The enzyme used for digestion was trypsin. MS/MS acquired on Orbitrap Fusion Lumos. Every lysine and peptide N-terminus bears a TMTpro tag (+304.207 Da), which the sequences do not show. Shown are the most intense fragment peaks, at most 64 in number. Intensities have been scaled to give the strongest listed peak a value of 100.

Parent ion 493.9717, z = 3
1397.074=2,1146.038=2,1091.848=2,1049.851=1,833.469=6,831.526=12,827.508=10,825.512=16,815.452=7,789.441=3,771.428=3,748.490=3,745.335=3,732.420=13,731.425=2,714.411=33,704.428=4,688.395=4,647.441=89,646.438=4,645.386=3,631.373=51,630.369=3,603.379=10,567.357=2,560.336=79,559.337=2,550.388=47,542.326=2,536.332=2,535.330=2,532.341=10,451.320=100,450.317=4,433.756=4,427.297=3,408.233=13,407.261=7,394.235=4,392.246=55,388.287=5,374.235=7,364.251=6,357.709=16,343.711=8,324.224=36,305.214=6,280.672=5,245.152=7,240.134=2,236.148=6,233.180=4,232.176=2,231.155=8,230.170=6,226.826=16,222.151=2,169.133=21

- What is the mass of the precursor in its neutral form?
  It comes to 1478.893 Da, via (m/z − 1.00728) × 3.

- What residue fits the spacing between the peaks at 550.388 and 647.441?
  The gap comes to 97.053. The residue that fits is proline (P), residue mass 97.053.

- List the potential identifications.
  SPAATTPVK, 0.99

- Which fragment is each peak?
  * 451.32 = y1
* 647.44 = y3
* 560.34 = b3
* 392.25 = b1
* 631.37 = b4
* 550.39 = y2
* 324.22 = y3^2
* 714.41 = b5-H2O
* 732.42 = b5
* 831.53 = y5-H2O
* 603.38 = a4
* 532.34 = a3
* 815.45 = b6-H2O
* 305.21 = whole tag
* 833.47 = b6
* 364.25 = a1
* 704.43 = a5
* 748.49 = y4
* 542.33 = b3-H2O
* 240.13 = int PAA

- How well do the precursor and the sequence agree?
  Expected m/z 493.9724; deviation -1.4 ppm.

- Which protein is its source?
  Uncharacterized protein (Bd3772, Q6MGZ3), residues 276 to 284.

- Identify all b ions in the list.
  b1, b3, b4, b5 and b6.